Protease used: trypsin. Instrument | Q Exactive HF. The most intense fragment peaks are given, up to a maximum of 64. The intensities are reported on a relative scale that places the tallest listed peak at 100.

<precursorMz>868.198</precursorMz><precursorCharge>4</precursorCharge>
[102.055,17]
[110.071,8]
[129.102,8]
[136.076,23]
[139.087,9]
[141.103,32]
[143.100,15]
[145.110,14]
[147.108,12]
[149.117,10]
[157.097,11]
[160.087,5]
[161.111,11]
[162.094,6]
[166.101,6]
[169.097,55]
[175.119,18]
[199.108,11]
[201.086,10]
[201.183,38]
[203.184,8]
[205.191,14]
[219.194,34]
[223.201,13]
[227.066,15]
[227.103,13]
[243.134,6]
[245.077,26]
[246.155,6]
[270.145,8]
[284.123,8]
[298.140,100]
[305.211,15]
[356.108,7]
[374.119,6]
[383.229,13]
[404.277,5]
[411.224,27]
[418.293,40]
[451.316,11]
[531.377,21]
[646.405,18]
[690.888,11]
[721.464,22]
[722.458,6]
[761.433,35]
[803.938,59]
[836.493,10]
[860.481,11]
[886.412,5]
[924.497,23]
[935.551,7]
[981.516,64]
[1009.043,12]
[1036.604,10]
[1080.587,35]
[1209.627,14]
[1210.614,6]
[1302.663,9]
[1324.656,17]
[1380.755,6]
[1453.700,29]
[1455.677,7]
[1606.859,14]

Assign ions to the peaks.
175.119 (y1 +R), 721.464 (y3 +NK[iTRAQ8plex]), 836.493 (y4 +D), 935.551 (y5 +V), 1036.604 (y6 +T), 1380.755 (y10), 690.888 (y10++), 1606.859 (y12 +PE), 803.938 (y12++), 860.481 (y13++ +L), 1009.043 (y16++ +PAE), 418.293 (b1 +[iTRAQ8plex]-L), 531.377 (b2 +I), 646.405 (b3 +D), 761.433 (b4 +D), 924.497 (b5 +Y), 981.516 (b6 +G), 1080.587 (b7 +V), 1209.627 (b8 +E), 1324.656 (b9 +D), 1453.700 (b10 +E), 129.102 (internal GV-CO), 141.103 (internal PA-CO), 157.097 (internal GV), 169.097 (internal PA), 199.108 (internal EP-CO), 201.086 (internal AE), 227.066 (internal ED-H2O), 227.103 (internal EP), 243.134 (internal EL), 245.077 (internal ED), 284.123 (internal PEG), 298.140 (internal EPA), 356.108 (internal EDE-H2O), 374.119 (internal EDE), 411.224 (internal PAEL), 102.055 (imm. E), 136.076 (imm. Y), 305.211 (whole tag)

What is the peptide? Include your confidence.
1. [iTRAQ8plex]-LIDDYGVEDEPAELPEGSSLTVDNK[iTRAQ8plex]R | almost certain